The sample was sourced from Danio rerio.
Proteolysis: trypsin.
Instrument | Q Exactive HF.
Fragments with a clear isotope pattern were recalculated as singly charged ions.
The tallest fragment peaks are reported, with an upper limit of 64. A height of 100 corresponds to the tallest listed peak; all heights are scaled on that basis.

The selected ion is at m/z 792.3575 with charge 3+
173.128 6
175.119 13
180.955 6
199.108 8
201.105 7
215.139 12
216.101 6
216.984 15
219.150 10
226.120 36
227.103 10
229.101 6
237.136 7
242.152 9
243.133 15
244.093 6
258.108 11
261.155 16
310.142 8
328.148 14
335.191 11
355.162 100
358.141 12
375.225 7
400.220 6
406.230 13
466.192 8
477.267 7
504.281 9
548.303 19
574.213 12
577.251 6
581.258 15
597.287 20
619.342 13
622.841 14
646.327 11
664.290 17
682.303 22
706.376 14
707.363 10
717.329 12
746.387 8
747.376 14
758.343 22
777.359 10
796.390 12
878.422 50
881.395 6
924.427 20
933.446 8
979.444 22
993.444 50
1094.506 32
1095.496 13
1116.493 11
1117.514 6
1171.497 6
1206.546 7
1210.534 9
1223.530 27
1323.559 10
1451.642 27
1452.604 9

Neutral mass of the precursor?
2374.051 Da, found by subtracting 1.00728 from the m/z and multiplying the difference by 3.

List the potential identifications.
1) LEPQEPETPMETDGDSAAAASTK, firm, 99%

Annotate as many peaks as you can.
215.139 = a2 | 243.133 = b2 | 310.142 = PET-H2O internal | 328.148 = PET internal | 335.191 = y3 | 355.162 = EPQ internal | 358.141 = PME internal | 406.230 = y4 | 477.267 = y5 | 548.303 = y6 | 574.213 = PMETD internal | 581.258 = PQEPE internal | 597.287 = b5 | 619.342 = y7 | 682.303 = PQEPET internal | 706.376 = y8 | 878.422 = y10 | 881.395 = y18-NH3(2+) | 924.427 = b8 | 993.444 = y11 | 1094.506 = y12 | 1223.530 = y13 | 1451.642 = y15

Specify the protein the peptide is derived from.
Ubiquitin carboxyl-terminal hydrolase (usp14, Q803B3), residues 215 to 237.